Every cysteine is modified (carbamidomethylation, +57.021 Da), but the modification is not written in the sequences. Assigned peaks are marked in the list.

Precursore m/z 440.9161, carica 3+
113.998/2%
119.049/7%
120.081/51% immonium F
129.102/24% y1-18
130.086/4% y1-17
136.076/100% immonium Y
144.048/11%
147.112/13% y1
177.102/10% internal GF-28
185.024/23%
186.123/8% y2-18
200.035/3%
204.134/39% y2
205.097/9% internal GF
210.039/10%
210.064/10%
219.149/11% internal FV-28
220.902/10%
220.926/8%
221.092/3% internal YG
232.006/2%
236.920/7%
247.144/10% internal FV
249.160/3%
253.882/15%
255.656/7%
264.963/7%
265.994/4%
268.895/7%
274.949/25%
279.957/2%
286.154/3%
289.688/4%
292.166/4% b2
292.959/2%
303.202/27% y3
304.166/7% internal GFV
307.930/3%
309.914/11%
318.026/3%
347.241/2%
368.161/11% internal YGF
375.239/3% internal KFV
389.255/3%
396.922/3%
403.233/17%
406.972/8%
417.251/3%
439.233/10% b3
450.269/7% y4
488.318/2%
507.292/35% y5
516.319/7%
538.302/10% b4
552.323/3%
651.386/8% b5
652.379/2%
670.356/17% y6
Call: YKFVLYGFVGK
How sure: confident, 99%
Alternatives: nothing close
Chemical formula: C68H97N13O14; Precursor error: -1.0 ppm; Matched intensity: 63%; Bond coverage: 9 of 10; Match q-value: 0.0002; From protein: Tenascin-X (TNXB, P22105); Organism: Homo sapiens; Order taken from the database: Y1-K2

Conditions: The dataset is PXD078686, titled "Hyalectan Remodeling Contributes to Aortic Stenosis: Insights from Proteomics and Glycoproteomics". The sample material stems from Homo sapiens. Human aortic valve leaflets from heart transplant donors (controls) and from patients with calcific aortic valve disease, the latter split into noncalcified and calcified regions, were profiled by extracellular matrix proteomics to study hyalectan remodelling. This dataset holds the guanidine hydrochloride (core matrisome) extracts. Conditions of this sample: material: aortic valve leaflet; extract: 4 M guanidine hydrochloride extract (core matrisome), deglycosylated. The protease here was trypsin. Instrument: Q Exactive HF, HCD.